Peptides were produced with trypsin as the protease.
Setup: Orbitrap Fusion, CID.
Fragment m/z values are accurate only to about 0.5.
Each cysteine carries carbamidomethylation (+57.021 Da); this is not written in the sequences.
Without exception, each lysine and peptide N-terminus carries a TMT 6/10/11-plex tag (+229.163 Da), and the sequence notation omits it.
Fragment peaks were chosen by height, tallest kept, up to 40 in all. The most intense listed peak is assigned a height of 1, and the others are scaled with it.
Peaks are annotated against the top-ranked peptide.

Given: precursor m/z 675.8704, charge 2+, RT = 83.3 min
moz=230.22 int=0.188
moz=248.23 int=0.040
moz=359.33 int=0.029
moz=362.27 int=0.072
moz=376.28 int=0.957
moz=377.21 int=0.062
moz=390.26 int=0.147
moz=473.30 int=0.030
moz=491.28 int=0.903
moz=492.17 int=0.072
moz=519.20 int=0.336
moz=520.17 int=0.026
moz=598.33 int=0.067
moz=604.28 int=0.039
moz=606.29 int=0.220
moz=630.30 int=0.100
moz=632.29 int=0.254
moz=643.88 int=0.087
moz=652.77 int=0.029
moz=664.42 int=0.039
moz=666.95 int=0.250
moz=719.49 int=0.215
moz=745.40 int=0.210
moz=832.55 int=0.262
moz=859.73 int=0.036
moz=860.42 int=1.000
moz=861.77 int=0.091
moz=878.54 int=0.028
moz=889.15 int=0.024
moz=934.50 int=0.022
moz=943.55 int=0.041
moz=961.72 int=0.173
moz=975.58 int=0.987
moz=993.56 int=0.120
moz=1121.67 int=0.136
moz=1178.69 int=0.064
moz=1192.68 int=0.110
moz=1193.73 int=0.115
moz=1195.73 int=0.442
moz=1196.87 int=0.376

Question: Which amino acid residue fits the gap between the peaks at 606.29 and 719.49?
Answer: They sit 113.20 apart, and that matches leucine or isoleucine (L/I) (residue mass 113.08).

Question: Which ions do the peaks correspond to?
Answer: y1-NH3+ (359.33), a1+ (362.27), y1+ (376.28), y1+ isotope (377.21), b1+ (390.26), y2-H2O+ (473.30), y2+ or a2+ (491.28), b2+ (519.20), b2+ isotope (520.17), a3+ (604.28), y3+ (606.29), b3+ (632.29), precursor-H2O++ (666.95), y4+ (719.49), b4+ (745.40), y5+ (832.55), b5+ (860.42), y6-H2O+ (943.55), y6+ (961.72), b6+ (975.58)

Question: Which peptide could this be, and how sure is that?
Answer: CELLDDK
Posterior probability: 0.99

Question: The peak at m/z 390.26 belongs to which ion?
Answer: The ion b1+ accounts for m/z 390.26: the first residue (C), charge 1+.

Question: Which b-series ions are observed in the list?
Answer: b1, b2, b3, b4, b5 and b6.